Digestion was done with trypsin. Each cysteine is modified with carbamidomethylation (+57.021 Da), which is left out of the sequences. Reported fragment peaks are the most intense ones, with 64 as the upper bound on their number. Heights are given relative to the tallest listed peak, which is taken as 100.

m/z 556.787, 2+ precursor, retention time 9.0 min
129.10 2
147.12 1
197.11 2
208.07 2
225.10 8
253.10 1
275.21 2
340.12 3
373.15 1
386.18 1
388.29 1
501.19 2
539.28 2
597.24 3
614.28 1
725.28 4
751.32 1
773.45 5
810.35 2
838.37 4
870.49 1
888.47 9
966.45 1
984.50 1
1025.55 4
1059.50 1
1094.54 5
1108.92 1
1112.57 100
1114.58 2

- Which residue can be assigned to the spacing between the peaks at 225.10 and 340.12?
  That is a gap of 115.02, so it matches aspartate (D) (residue mass 115.03).

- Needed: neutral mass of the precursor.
  1111.559 Da, from (m/z − 1.00728) × 2.

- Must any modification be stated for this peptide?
  Modifications to report: none.

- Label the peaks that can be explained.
  y(1)-H2O (129.10); y(1) (147.12); a(2) (197.11); b(2) (225.10); y(2) (275.21); b(3) (340.12); y(3) (388.29); internal DQEQ (501.19); b(5) (597.24); b(6) (725.28); y(6) (773.45); b(7) (838.37); y(7)-H2O (870.49); y(7) (888.47); b(8) (966.45); y(8) (1025.55); p (1112.57)

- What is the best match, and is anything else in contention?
  SHDQEQLKK (99%)

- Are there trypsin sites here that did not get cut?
  1 missed, following K8.

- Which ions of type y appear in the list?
  y1, y2, y3, y6, y7 and y8.

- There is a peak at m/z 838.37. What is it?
  m/z 838.37 corresponds to b(7), i.e. the first 7 residues (SHDQEQL), charge 1+.